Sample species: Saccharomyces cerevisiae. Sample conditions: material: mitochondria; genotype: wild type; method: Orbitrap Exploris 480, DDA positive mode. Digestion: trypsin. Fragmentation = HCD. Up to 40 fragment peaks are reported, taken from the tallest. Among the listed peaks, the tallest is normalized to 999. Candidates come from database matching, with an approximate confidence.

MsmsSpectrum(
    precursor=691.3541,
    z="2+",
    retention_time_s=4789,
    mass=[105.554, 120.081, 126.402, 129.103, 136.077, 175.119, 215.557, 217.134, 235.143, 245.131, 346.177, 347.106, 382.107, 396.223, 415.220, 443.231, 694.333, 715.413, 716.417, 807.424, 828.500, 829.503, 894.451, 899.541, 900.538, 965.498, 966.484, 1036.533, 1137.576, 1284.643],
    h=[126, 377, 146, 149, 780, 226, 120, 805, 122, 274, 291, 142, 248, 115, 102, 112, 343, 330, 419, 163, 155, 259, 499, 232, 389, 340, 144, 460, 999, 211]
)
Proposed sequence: PFTAASIGEWFR
Conf.: firm, 99%
Chemical formula: C66H92N16O17
Theoretical neutral mass: 1380.6826 Da
Backbone bonds with an ion: 8 of 11
From protein: ATP synthase subunit alpha, mitochondrial (ATP1, P07251)
Residues: 284-295
Organism: Saccharomyces cerevisiae
Neutral mass: 1380.694 Da
Cleavage: one end was not made by the enzyme
Peak identities: 120.08 -> imm(F) | 175.12 -> y(1) | 217.13 -> a(2) | 245.13 -> b(2) | 346.18 -> b(3) | 694.33 -> y(5) | 807.42 -> y(6) | 894.45 -> y(7) | 965.50 -> y(8) | 1036.53 -> y(9) | 1137.58 -> y(10) | 1284.64 -> y(11)